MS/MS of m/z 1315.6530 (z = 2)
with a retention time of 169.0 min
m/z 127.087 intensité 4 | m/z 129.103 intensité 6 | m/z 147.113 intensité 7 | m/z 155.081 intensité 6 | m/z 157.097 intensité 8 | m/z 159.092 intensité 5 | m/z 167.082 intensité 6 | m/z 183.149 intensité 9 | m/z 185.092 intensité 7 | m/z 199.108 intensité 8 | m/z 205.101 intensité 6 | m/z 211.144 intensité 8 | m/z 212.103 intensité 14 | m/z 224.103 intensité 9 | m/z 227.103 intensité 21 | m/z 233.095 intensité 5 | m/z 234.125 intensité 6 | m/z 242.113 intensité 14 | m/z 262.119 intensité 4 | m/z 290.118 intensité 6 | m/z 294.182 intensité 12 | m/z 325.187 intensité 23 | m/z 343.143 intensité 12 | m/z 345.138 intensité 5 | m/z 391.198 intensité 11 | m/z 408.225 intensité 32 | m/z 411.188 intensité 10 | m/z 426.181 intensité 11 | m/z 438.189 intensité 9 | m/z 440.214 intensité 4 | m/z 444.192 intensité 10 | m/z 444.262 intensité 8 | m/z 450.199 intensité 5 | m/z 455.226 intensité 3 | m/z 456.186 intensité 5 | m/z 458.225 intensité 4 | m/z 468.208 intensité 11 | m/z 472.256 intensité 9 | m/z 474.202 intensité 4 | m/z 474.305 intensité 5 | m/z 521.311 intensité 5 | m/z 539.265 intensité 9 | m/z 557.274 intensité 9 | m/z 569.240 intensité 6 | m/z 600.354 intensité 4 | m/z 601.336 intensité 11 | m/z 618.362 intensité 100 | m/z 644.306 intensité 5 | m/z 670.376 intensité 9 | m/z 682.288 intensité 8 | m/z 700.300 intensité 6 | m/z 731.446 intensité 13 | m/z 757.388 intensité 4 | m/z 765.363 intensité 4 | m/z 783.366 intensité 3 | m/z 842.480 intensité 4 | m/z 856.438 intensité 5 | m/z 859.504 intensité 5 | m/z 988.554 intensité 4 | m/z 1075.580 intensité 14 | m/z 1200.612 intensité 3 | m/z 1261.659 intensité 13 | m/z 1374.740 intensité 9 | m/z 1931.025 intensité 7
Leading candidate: TMGPSPEPNMTILWSEQLPINFK
Chance of being right: 99%
Modifications: none
Molecular formula: C119H184N28O35S2
Theoretical neutral mass: 2629.2920 Da
Precursor mass error: -0.2 ppm
Intensity explained: 81%
Backbone bonds with an ion: 15 of 22
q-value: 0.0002
Organism: Proteus mirabilis
Precursor neutral mass: 2629.291 Da
Peptide ends: one end was not made by the enzyme
Order not fixed by the main ion series: T1-M2, P4-S5, P6-E7, P8-I12
Annotated peaks: {"147.113": "y1", "294.182": "y2", "408.225": "y3", "521.311": "y4", "618.362": "y5", "731.446": "y6", "859.504": "y7", "988.554": "y8", "1075.580": "y9", "1261.659": "y10", "1374.740": "y11", "1931.025": "y16", "233.095": "b2", "290.118": "b3", "474.202": "b5", "700.300": "b7", "129.103": "y1-H2O", "391.198": "y3-NH3", "601.336": "y5-NH3", "842.480": "y7-NH3", "682.288": "b7-H2O", "205.101": "a2", "262.119": "a3", "127.087": "int. GP-CO", "155.081": "int. GP", "157.097": "int. PS-CO", "167.082": "int. PS-H2O", "183.149": "int. LP-CO", "185.092": "int. PS", "199.108": "int. PE-CO", "211.144": "int. LP", "212.103": "int. PN", "224.103": "int. GPS-H2O", "227.103": "int. PE", "242.113": "int. GPS", "325.187": "int. PIN", "343.143": "int. PNM", "345.138": "int. SEQ", "411.188": "int. PSPE", "444.192": "int. PNMT", "458.225": "int. SEQL", "472.256": "int. PINF", "557.274": "int. PNMTI", "569.240": "int. PEPNM", "159.092": "W immonium"}

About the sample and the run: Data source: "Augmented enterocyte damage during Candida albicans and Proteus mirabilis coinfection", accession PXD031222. The study covers Candida albicans and Proteus mirabilis HI4320. Recorded for this sample: strain: HI4320; medium: KBM cell culture medium; treatment: none (unconditioned medium); time: 5 h. Cleavage enzyme: trypsin. Acquisition instrument: Q Exactive HF.